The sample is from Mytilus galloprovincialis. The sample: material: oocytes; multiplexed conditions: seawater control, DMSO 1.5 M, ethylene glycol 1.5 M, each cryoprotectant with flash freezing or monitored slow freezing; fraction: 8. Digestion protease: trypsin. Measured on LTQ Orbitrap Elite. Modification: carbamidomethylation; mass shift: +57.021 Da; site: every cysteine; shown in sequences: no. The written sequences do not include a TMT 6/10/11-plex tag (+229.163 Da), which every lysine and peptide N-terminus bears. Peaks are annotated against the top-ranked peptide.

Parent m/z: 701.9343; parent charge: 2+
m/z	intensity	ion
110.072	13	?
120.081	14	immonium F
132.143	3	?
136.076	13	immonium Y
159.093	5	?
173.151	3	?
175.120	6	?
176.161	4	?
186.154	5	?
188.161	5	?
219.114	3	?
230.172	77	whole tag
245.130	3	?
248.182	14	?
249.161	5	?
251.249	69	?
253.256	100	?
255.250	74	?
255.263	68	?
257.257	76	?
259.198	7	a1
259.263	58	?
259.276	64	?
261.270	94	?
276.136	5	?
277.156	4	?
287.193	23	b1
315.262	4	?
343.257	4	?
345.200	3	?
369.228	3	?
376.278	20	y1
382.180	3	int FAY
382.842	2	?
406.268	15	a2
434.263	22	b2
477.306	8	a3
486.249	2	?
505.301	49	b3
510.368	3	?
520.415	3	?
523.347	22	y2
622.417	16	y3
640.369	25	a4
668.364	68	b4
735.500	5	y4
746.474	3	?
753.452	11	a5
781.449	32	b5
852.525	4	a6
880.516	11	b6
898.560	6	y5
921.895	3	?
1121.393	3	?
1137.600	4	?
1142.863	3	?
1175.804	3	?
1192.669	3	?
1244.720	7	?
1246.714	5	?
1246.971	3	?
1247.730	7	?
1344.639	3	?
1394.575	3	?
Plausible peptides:
1. GFAYIVFK (0.99)
PTMs: only the fixed ones
Molecular formula: C65[13C]8H109N11[15N]2O14
Calculated mass: 1401.8426 Da
Mass error: +8.2 ppm
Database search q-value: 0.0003
Organism: Mytilus galloprovincialis
Observed mass: 1401.854 Da